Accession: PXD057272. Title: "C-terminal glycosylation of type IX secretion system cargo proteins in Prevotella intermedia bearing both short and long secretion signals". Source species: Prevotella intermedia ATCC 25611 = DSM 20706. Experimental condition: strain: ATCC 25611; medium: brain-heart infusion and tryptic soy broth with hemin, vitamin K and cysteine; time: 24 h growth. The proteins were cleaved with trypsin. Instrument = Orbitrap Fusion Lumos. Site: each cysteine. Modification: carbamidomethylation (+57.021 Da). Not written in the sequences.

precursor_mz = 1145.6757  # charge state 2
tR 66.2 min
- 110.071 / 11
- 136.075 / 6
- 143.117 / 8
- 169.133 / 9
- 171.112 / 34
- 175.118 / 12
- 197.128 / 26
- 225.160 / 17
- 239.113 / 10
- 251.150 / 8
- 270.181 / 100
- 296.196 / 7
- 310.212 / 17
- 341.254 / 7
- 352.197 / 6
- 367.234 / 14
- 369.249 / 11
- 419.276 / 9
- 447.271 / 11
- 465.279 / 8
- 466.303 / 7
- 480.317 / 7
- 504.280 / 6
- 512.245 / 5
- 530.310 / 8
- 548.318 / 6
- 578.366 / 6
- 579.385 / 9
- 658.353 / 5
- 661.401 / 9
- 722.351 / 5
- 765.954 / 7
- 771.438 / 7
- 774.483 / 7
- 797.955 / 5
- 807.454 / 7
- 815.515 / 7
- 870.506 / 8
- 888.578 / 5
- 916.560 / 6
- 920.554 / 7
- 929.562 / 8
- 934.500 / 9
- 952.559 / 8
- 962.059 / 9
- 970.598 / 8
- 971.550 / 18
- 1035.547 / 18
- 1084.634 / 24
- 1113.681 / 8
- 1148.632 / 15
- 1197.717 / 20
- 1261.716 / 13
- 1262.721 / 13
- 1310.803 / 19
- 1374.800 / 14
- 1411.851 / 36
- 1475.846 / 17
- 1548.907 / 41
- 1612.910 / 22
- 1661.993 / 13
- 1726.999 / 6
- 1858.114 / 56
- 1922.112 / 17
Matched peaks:
  110.07 imm(H)
  143.12 a2
  171.11 b2
  175.12 y1
  270.18 b3
  296.20 internal-VVP
  310.21 internal-PVI
  341.25 a4
  352.20 internal-IHT
  369.25 b4
  447.27 internal-PVIH
  465.28 internal-IHTL
  466.30 b5
  504.28 y4
  548.32 internal-PVIHT
  658.35 y6-CH4SO
  661.40 internal-PVIHTL
  722.35 y6
  771.44 y7-CH4SO
  797.96 y14-H2O²⁺
  815.52 b8
  870.51 y8-CH4SO
  916.56 b9
  934.50 y8
  952.56 y17-H2O²⁺
  971.55 y9-CH4SO
  1035.55 y9
  1084.63 y10-CH4SO
  1113.68 prec-CH4SO²⁺
  1148.63 y10
  1197.72 y11-CH4SO
  1261.72 y11
  1262.72 y11+i
  1310.80 y12-CH4SO
  1374.80 y12
  1411.85 y13-CH4SO
  1475.85 y13
  1548.91 y14-CH4SO
  1612.91 y14
  1661.99 y15-CH4SO
  1858.11 y17-CH4SO
  1922.11 y17
Matches:
* GIVVPVIHTLLLTVLAM[Oxidation]SIER: 0.90
Molecular formula: C105H184N26O28S; Theoretical neutral mass: 2289.3494 Da; Share of listed intensity explained: 78%; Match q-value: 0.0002